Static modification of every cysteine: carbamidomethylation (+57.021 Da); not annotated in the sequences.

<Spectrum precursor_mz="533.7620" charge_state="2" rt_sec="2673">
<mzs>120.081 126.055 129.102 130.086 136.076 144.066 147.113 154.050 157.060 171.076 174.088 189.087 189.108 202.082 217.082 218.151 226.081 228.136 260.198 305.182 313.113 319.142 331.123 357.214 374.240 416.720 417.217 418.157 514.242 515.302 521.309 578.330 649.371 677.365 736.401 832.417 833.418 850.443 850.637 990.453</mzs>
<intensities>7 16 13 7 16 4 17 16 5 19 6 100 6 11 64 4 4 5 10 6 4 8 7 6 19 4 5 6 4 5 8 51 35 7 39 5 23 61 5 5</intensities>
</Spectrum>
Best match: SENSAGFNLK (99%)
Precursor mass error: +0.3 ppm; Bonds covered: 8 of 9; Organism: Ramazzottius varieornatus
Marked peaks:
- Imm-F, 120.08
- y_1-H2O, 129.10
- y_1-NH3, 130.09
- y_1, 147.11
- int NS-CO, 174.09
- a_2, 189.09
- int NS, 202.08
- b_2, 217.08
- int NL, 228.14
- y_2, 260.20
- b_3-H2O, 313.11
- int GFN, 319.14
- b_3, 331.12
- y_3-NH3, 357.21
- y_3, 374.24
- y_8-H2O++, 416.72
- b_4, 418.16
- y_4, 521.31
- y_5, 578.33
- y_6, 649.37
- y_7, 736.40
- y_8-NH3, 833.42
- y_8, 850.44

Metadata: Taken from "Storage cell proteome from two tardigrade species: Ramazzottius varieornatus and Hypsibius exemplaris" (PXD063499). Species listed for the study: Ramazzottius varieornatus and Hypsibius exemplaris. The protease here was trypsin. Precursors were fragmented using HCD; instrument: Orbitrap Exploris 480.